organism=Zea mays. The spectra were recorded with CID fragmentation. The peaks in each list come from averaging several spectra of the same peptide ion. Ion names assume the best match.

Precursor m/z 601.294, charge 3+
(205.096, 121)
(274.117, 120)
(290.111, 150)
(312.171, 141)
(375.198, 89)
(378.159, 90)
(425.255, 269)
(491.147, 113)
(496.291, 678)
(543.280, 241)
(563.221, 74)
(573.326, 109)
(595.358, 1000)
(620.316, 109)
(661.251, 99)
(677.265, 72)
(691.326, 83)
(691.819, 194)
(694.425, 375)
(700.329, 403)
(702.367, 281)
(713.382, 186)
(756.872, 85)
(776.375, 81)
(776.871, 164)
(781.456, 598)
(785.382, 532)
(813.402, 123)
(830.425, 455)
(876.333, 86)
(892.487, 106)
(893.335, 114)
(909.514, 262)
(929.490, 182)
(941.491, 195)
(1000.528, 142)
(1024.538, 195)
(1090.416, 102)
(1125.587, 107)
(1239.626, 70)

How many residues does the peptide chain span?
Length: 16 residues.

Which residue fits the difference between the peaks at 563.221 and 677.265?
Here the gap is 114.044, a match for asparagine (N) with its residue mass of 114.043.

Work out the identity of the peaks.
205.10 = a2 | 274.12 = internal LC[+57.0215] | 290.11 = b3 | 312.17 = y2 | 425.26 = y3 | 491.15 = internal C[+57.0215]NTD | 496.29 = y4 | 563.22 = b5 | 595.36 = y5 | 620.32 = y11^2 | 677.27 = b6 | 691.33 = y12-H2O^2 | 691.82 = y12-NH3^2 | 694.43 = y6 | 700.33 = y12^2 | 756.87 = y13^2 | 776.38 = y14-H2O^2 | 776.87 = y14-NH3^2 | 781.46 = y7 | 785.38 = y14^2 | 892.49 = y8-NH3 | 893.34 = b8 | 909.51 = y8 | 1024.54 = y9 | 1090.42 = b10-H2O | 1125.59 = y10 | 1239.63 = y11

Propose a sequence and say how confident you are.
TMGLC[+57.0215]NTDQSVVALHR (confidence 0.99)